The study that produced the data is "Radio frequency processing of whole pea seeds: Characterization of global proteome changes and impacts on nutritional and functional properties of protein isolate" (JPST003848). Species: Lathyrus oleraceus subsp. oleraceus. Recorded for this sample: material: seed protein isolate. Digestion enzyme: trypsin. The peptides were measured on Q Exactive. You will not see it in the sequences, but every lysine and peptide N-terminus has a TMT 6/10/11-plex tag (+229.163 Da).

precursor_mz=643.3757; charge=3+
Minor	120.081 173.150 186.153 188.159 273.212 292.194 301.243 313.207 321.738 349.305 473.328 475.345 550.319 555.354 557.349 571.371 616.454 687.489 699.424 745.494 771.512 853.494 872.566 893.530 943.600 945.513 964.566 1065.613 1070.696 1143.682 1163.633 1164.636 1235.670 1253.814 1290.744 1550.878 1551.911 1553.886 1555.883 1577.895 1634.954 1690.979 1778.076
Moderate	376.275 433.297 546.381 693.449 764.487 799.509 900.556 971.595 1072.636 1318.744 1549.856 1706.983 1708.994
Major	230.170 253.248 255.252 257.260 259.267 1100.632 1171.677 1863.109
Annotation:
* 376.275 = y1
* 433.297 = y2
* 546.381 = y3
* 693.449 = y4
* 764.487 = y5
* 893.530 = y6
* 1065.613 = y8
* 1551.911 = y10
* 1164.636 = b6
* 1235.670 = b7
* 799.509 = b3-CH4SO
* 900.556 = b4-CH4SO
* 971.595 = b5-CH4SO
* 1100.632 = b6-CH4SO
* 1171.677 = b7-CH4SO
* 1318.744 = b8-CH4SO
* 964.566 = prec++
* 120.081 = imm(F)
* 230.170 = cleaved tag
Candidate: M(+15.99)KETAEAFLGK
Posterior probability: 90%
Formula: C78[13C]12H149N16[15N]3O24S
Precursor mass error: -0.2 ppm
Explained intensity: 36%
Bonds covered: 8 of 10
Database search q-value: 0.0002
Order taken from the database: K2-E3, T4-A5